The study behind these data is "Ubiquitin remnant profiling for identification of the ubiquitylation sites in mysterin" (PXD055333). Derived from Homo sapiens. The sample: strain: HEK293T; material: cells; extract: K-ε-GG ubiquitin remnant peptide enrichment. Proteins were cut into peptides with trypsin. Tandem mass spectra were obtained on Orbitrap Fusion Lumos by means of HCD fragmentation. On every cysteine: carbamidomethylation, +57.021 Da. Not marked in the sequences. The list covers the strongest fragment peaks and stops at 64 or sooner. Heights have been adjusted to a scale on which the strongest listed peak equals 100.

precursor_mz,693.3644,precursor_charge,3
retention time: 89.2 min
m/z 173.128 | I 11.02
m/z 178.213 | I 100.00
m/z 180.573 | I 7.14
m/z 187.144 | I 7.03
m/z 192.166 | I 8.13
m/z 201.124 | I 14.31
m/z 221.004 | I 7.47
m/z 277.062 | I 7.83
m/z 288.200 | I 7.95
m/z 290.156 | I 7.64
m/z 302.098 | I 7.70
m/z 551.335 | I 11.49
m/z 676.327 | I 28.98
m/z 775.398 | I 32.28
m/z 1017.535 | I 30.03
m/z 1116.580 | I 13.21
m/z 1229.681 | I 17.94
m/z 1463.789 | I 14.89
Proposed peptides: {"ISDEGIAYLVK[GG]VSEGDLR": 0.90}
Measured neutral mass: 2077.071 Da | Order not shown by the fragments: I1-S2, D3-I6, A7-Y8, L9-V10, S13-D16, L17-R18
Labelled peaks: 288.200 -> y2+, 676.327 -> y6+, 775.398 -> y7+, 1017.535 -> y8+, 1229.681 -> y10+, 1463.789 -> y12+, 201.124 -> b2+, 173.128 -> a2+, 302.098 -> int DEG